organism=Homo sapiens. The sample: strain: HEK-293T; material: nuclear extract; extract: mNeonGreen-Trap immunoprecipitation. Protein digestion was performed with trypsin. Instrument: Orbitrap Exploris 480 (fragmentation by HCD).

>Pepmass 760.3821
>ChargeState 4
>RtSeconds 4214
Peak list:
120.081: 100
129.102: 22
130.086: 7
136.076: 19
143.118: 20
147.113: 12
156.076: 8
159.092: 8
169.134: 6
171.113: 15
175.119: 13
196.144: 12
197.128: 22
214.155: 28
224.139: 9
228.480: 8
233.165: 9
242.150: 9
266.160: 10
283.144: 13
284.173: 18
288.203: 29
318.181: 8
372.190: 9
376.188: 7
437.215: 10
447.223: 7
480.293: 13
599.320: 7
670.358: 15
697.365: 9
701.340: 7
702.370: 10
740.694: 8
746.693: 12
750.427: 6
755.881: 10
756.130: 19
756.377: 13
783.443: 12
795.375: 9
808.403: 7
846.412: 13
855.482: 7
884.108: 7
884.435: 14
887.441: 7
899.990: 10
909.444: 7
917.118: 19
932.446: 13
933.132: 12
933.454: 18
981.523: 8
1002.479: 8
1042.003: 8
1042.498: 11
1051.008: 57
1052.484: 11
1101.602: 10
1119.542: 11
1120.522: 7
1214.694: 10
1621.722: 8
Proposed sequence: QLFLDAIHPTEAIFSEDRNTMEPVHK [highly likely]
Modifications: none | Calculated monoisotopic mass: 3037.4968 Da | Mass error: +0.8 ppm | Bonds covered: 11 of 25 | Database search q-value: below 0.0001 | Protein match: HMG box transcription factor BBX (BBX, Q8WY36) | Location: 774-799 | Species: Homo sapiens | Observed mass: 3037.499 Da | Order not shown by the fragments: Q1-L2, D5-I7, T10-E11, A12-I13, F14-E22, P23-V24
Fragment matches:
ion	m/z
immonium F	120.08
y18^2	1051.01
a2	214.16
int(PV)	197.13
y1-18	129.10
precursor-17^4	756.13
y2	284.17
b6-18	670.36
y23^3 13C	884.44
precursor-17^4 13C	756.38
y22^3	846.41
y4	480.29
b7-18	783.44
y24^3	933.13
y19^3	746.69
y1	147.11
y19^2	1119.54
y18-17^2	1042.50
y2-18	266.16
precursor-18^4	755.88
int(DAIH)	437.22
b3-17	372.19
b2-18	224.14
b2	242.15
y13^2	795.38
y18-18^2	1042.00
y17^2	1002.48
int(FLDA)	447.22
b5-18	599.32
y23^3	884.11
int(FLD)	376.19
y1-17	130.09
y15^2	887.44
int(PV-28)	169.13